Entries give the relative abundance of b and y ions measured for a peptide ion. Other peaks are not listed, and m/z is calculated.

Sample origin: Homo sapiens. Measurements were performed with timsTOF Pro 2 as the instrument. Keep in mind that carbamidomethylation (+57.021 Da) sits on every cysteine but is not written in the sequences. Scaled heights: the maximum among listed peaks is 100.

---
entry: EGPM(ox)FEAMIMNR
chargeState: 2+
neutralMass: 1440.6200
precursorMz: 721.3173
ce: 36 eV
mzs: [289.162, 420.202, 533.286, 578.228, 664.327, 735.364, 864.407, 1011.475]
intensities: [39, 53, 50, 65, 100, 70, 47, 67]
assignment: ["y2+", "y3+", "y4+", "b5+", "y5+", "y6+", "y7+", "y8+"]

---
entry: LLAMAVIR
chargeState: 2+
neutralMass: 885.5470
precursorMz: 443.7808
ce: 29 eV
mzs: [227.175, 298.213, 387.271, 458.309, 589.349, 660.386, 773.470]
intensities: [14, 29, 19, 42, 37, 100, 22]
assignment: ["b2+", "b3+", "y3+", "y4+", "y5+", "y6+", "y7+"]

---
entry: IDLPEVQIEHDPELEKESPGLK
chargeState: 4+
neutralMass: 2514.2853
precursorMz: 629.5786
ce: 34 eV
mzs: [229.118, 342.202, 414.271, 439.255, 500.787, 501.303, 565.309, 568.298, 613.835, 630.346, 739.878, 758.370, 758.441, 795.425, 804.399, 887.483, 924.971, 974.505, 1000.567, 1039.026, 1087.552, 1226.663, 1341.690]
intensities: [56, 31, 31, 55, 74, 48, 100, 44, 47, 41, 53, 34, 62, 45, 62, 28, 72, 54, 24, 35, 34, 45, 29]
assignment: ["b2+", "b3+", "y4+", "b4+", "y9++", "y5+", "y10++", "b5+", "y11++", "y6+", "y13++", "b13++", "y7+", "b7+", "y14++", "y8+", "y16++", "y17++", "y9+", "y18++", "y19++", "y11+", "y12+"]

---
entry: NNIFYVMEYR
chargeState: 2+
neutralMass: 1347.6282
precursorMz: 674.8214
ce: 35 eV
mzs: [229.093, 338.182, 342.177, 489.246, 598.265, 697.334, 751.377, 860.397, 882.418, 1007.466, 1120.550, 1174.524]
intensities: [62, 63, 45, 21, 49, 37, 50, 63, 42, 100, 53, 17]
assignment: ["b2+", "y2+", "b3+", "b4+", "y4+", "y5+", "b6+", "y6+", "b7+", "y7+", "y8+", "b9+"]

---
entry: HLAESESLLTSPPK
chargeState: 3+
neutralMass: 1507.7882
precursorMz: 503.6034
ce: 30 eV
mzs: [341.218, 428.250, 451.230, 529.298, 541.280, 642.382, 667.305, 754.337, 867.421]
intensities: [100, 49, 62, 86, 71, 11, 51, 50, 21]
assignment: ["y3+", "y4+", "b4+", "y5+", "b10++", "y6+", "b6+", "b7+", "b8+"]

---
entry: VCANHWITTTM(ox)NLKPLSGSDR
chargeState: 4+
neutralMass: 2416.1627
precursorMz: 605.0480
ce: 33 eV
mzs: [260.106, 366.188, 384.666, 434.199, 491.732, 521.231, 582.245, 617.316, 634.315, 667.840, 718.364, 723.319, 731.368, 768.325, 768.888, 825.430, 859.463, 881.409, 972.547, 1083.504, 1086.590]
intensities: [23, 64, 39, 33, 47, 33, 24, 40, 19, 45, 39, 42, 100, 20, 53, 30, 23, 32, 49, 26, 26]
assignment: ["b2+", "y7++", "b6++", "y4+", "b8++", "y5+", "b5+", "y11++", "y6+", "y12++", "y13++", "b12++", "y7+", "b6+", "y14++", "y15++", "y8+", "b7+", "y9+", "b9+", "y10+"]

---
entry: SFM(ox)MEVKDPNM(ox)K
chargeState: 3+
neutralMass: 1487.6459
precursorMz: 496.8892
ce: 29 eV
mzs: [294.148, 374.687, 382.143, 408.191, 424.221, 488.742, 492.712, 505.244, 513.184, 554.262, 620.271, 627.780, 642.226, 701.314, 748.366, 976.477]
intensities: [49, 69, 56, 67, 100, 47, 65, 67, 58, 51, 50, 61, 29, 87, 43, 29]
assignment: ["y2+", "y6++", "b3+", "y3+", "y7++", "y8++", "b8++", "y4+", "b4+", "y9++", "y5+", "y10++", "b5+", "y11++", "y6+", "y8+"]

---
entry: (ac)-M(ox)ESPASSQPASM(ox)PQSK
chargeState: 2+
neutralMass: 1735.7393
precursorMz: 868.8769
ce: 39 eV
mzs: [406.128, 574.218, 661.250, 693.324, 764.361, 861.413, 876.340, 989.472]
intensities: [100, 67, 40, 36, 56, 40, 50, 24]
assignment: ["b3+", "b5+", "b6+", "y6+", "y7+", "y8+", "b8+", "y9+"]

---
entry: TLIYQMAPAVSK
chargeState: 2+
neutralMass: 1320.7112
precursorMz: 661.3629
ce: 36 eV
mzs: [215.139, 234.145, 328.223, 491.286, 501.303, 572.340, 619.345, 703.381, 750.385, 821.423, 831.439, 994.503, 1088.581, 1107.587]
intensities: [23, 2, 46, 22, 100, 56, 19, 46, 14, 15, 33, 7, 9, 22]
assignment: ["b2+", "y2+", "b3+", "b4+", "y5+", "y6+", "b5+", "y7+", "b6+", "b7+", "y8+", "y9+", "b10+", "y10+"]

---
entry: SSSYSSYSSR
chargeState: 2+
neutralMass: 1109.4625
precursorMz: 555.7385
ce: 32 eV
mzs: [262.103, 262.151, 349.183, 425.167, 512.199, 512.246, 599.278, 686.310, 849.326, 849.374, 936.406]
intensities: [41, 32, 35, 21, 24, 20, 57, 100, 20, 34, 88]
assignment: ["b3+", "y2+", "y3+", "b4+", "b5+", "y4+", "y5+", "y6+", "b8+", "y7+", "y8+"]

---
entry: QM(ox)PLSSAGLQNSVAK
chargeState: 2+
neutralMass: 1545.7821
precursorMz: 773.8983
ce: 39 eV
mzs: [276.101, 404.250, 486.238, 518.293, 573.270, 646.352, 731.339, 816.457, 887.495, 974.527, 1061.559, 1174.643, 1271.695]
intensities: [39, 43, 50, 100, 48, 48, 44, 85, 42, 38, 53, 45, 32]
assignment: ["b2+", "y4+", "b4+", "y5+", "b5+", "y6+", "b7+", "y8+", "y9+", "y10+", "y11+", "y12+", "y13+"]